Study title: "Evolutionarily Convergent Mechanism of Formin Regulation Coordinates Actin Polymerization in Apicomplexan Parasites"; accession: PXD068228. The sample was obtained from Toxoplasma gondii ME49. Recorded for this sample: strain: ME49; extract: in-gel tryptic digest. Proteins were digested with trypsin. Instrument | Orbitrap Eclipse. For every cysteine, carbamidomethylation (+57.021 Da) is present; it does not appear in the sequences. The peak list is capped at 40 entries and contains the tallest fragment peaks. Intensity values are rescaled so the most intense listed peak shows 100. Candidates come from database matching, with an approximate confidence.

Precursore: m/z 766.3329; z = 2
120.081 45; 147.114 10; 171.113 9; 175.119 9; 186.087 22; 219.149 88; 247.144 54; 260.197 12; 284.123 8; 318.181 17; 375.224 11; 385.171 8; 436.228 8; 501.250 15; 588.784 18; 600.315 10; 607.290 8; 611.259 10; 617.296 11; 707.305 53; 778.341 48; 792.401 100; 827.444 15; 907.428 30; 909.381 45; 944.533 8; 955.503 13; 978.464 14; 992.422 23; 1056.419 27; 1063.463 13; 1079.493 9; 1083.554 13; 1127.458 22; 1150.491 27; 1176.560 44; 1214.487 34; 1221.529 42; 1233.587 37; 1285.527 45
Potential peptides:
1) FVASAM(ox)MAGCDDLK - 95%
Chemical formula: C63H102N16O22S3
Explained intensity: 60%
Cleavages seen: 10 of 13
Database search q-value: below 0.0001
From protein: Eukaryotic translation initiation factor 3 subunit 7, putative (TGME49_317720, A0A125YUR1)
Residues the ladder does not order: F1-V2, G9-D11
Marked peaks: 219.149 -> a2, 247.144 -> b2, 707.305 -> y6, 778.341 -> y7, 120.081 -> imm. F, 909.381 -> y8, 1285.527 -> y12, 1221.529 -> y12-CH4SO, 1214.487 -> y11, 1150.491 -> y11-CH4SO, 1056.419 -> y9, 992.422 -> y9-CH4SO, 1127.458 -> y10, 318.181 -> b3, 1063.463 -> y10-CH4SO, 260.197 -> y2, 375.224 -> y3, 147.114 -> y1, 171.113 -> int(VA)
Further peaks fit a co-eluting peptide: ANIGPTADPASTGFGR (2+), giving 175.119 -> y1, 186.087 -> b2, 436.228 -> y4, 792.401 -> y8, 907.428 -> y9, 978.464 -> y10, 1176.560 -> y12, 1233.587 -> y13